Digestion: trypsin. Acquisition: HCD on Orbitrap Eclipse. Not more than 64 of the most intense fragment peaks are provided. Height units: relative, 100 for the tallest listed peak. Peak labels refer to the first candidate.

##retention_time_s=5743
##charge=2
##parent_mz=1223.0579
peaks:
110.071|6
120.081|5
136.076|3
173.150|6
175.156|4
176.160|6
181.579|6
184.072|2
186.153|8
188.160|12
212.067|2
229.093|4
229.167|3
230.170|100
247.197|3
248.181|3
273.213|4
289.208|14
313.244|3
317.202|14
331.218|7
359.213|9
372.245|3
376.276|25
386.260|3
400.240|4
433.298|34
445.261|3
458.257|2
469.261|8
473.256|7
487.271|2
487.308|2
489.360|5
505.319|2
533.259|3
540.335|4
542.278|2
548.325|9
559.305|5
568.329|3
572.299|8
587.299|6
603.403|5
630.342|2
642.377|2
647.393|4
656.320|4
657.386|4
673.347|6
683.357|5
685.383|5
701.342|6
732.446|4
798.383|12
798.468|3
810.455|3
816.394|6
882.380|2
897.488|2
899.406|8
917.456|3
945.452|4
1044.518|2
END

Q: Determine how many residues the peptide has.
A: A total of 17 residues.

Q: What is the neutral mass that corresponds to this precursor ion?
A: 2444.101 Da [(m/z − 1.00728) × 2].

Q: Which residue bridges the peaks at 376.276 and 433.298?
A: The spacing of 57.022 matches glycine (G), whose residue mass is 57.021.

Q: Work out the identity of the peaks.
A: y1 (376.276), y2 (433.298), y3 (548.325), y4 (647.393), y5 (810.455), y6 (897.488), b1 (317.202), b2-CH4SO (400.240), b3-H3PO4 (533.259), a1 (289.208), immonium F (120.081), immonium Y (136.076), intact tag (230.170)

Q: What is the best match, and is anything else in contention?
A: (+229.16)-SM(+15.99)S(+79.97)VDDFVNNNSYVDGK(+229.16), 0.85; alternatively (+229.16)-SM(+15.99)SVDDFVNNNS(+79.97)YVDGK(+229.16), 0.10

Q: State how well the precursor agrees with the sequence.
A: Theory gives m/z 1223.0559; the error is then +1.6 ppm.